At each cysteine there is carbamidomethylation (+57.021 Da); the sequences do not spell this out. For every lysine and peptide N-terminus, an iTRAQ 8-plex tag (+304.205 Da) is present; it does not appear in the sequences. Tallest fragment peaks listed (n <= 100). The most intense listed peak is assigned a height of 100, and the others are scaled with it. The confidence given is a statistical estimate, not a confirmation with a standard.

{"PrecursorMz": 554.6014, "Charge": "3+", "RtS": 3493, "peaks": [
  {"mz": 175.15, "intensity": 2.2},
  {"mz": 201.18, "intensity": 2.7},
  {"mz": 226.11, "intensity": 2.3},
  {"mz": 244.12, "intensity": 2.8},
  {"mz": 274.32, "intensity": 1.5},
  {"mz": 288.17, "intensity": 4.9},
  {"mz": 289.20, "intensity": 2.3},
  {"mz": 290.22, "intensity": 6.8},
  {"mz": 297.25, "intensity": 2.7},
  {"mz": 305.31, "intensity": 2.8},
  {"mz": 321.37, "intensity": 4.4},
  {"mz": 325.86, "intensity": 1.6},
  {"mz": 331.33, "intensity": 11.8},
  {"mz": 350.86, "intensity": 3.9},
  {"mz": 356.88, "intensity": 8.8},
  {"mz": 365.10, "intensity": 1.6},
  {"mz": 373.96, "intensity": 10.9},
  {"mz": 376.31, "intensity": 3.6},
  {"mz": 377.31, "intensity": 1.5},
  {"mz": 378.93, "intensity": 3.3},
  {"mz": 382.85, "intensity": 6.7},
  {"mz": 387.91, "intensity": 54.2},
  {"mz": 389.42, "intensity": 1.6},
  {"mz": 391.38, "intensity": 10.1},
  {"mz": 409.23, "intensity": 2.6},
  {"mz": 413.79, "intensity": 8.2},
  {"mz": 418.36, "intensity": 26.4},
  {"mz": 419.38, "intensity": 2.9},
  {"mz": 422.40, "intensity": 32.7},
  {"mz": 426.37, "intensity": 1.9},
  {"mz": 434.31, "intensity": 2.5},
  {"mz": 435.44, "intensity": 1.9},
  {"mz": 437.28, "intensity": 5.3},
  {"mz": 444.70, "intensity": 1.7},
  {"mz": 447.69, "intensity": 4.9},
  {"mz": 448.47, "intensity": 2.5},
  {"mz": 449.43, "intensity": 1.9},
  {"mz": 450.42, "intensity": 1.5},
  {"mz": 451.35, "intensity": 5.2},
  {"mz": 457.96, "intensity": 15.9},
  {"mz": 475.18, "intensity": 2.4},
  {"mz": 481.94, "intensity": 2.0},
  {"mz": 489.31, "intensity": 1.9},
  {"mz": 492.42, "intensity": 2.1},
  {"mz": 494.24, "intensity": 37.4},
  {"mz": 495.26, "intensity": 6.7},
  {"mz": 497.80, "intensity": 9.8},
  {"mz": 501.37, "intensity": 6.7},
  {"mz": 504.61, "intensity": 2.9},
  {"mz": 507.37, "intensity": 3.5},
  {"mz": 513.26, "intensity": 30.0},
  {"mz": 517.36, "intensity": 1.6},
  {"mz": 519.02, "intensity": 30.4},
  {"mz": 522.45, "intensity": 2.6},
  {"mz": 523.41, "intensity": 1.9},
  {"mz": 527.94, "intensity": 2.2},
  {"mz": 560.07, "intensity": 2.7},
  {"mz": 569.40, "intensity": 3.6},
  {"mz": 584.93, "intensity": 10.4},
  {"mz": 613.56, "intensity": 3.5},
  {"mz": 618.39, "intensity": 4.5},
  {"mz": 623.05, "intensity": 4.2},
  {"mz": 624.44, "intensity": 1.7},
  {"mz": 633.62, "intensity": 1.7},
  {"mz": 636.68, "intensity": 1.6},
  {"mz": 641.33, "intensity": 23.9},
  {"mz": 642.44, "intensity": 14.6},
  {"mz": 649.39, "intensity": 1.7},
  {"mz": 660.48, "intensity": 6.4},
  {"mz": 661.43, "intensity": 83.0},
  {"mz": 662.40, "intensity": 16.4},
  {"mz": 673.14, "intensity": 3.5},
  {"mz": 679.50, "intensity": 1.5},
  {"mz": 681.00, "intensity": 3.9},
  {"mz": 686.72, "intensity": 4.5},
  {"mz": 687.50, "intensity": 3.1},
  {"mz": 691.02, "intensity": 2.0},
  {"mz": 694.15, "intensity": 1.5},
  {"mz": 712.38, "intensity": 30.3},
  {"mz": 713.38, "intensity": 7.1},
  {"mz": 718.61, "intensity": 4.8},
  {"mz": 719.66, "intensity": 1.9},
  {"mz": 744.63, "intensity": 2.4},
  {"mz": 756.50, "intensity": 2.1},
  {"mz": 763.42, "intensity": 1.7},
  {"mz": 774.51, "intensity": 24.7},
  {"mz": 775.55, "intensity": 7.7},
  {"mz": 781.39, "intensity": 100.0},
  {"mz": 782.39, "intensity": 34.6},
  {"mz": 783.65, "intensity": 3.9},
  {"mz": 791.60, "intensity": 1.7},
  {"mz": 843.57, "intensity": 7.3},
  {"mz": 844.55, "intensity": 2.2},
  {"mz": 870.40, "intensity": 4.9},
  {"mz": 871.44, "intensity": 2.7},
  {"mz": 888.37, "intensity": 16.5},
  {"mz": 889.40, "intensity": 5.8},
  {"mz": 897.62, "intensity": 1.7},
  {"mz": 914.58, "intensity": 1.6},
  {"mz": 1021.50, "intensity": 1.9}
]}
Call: IENLCAM(+31.99)GFDR (confidence 85%)
Theoretical neutral mass: 1660.7856 Da
Precursor mass error: -1.9 ppm
Bond coverage: 7 of 10
Assigned peaks: 175.15 = y1, 290.22 = y2, 331.33 = b3++, 387.91 = b4++, 418.36 = b1, 419.38 = b1 13C, 437.28 = y3, 494.24 = y4, 495.26 = y4 13C, 501.37 = y8++, 584.93 = b7++, 661.43 = b3, 662.40 = b3 13C, 756.50 = b4-H2O, 774.51 = b4, 775.55 = b4 13C, 870.40 = y7-H2O, 871.44 = y7-H2O 13C, 888.37 = y7, 889.40 = y7 13C

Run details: Organism of origin: Rattus rattus. Experimental condition: material: INS-1E insulinoma cells; strain: INS-1E. The protease here was trypsin. The instrument was LTQ Orbitrap Velos, and the fragmentation method was CID. Fragment tolerance: 0.5 m/z.